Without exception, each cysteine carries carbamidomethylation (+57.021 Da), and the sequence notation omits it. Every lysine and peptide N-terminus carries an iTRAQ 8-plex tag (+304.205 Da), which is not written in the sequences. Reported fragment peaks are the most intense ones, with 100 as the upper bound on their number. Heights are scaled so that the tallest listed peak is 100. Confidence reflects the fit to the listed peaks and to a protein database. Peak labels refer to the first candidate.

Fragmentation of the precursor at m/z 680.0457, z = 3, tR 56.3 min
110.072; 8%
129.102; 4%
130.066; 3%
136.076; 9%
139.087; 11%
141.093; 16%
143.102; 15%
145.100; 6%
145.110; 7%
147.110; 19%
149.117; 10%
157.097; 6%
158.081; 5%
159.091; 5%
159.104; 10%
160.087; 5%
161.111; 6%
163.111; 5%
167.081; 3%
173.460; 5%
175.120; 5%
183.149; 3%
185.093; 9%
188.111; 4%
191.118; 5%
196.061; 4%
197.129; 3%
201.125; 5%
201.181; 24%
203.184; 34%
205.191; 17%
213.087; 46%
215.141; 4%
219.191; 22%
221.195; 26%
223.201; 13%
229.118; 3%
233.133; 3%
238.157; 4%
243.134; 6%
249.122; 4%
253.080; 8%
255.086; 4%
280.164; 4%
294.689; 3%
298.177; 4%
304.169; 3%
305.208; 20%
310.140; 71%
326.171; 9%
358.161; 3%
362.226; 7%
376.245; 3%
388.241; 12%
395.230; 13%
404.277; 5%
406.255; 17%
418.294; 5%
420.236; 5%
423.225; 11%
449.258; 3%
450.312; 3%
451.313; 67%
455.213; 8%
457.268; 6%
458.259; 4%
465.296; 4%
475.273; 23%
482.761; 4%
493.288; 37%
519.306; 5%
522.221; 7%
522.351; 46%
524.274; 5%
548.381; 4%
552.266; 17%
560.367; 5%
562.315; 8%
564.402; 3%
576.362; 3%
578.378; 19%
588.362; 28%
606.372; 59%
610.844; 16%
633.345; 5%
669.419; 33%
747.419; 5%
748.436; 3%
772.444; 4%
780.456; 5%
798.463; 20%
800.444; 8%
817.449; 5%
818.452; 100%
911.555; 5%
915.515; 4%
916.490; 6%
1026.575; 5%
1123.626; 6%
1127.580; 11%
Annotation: [(213.087, "internal-PD"), (229.118, "internal-DI"), (243.134, "internal-IE"), (280.164, "internal-SLP-H2O"), (298.177, "internal-SLP"), (310.140, "internal-PDP"), (326.171, "internal-LPD"), (358.161, "internal-DIE"), (406.255, "b1"), (451.313, "y1"), (455.213, "internal-PDIE"), (465.296, "a2"), (475.273, "b2-H2O"), (493.288, "b2"), (522.351, "y2"), (552.266, "internal-PPDIE"), (562.315, "y7^2"), (578.378, "a3"), (588.362, "b3-H2O"), (606.372, "b3"), (610.844, "y8^2"), (669.419, "y3"), (780.456, "y4-H2O"), (798.463, "y4"), (800.444, "b5-H2O"), (818.452, "b5"), (911.555, "y5"), (915.515, "b6"), (1026.575, "y6"), (1123.626, "y7"), (1127.580, "b8")]
Rank 1: TSLPDPPDIEFAK
Est. probability: 99%
PTMs: only the fixed ones; Formula: C79[13C]14H148N20[15N]2O28; Calculated monoisotopic mass: 2037.1244 Da; Explained intensity: 57%; Bond coverage: 11 of 12

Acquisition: The sample comes from Sus scrofa domesticus. Weaned piglets were fed a control diet (1.31% lysine), a lysine-deficient diet (0.83%), or a lysine-deficient diet followed by rescue with the control level, to test whether satellite cells and the mTORC1 pathway mediate lysine-driven muscle growth. Longissimus dorsi muscle from day 28 was analysed by 8-plex iTRAQ proteomics, with the three diet groups multiplexed in each run. The protease used was trypsin. Acquisition: HCD on Orbitrap Fusion.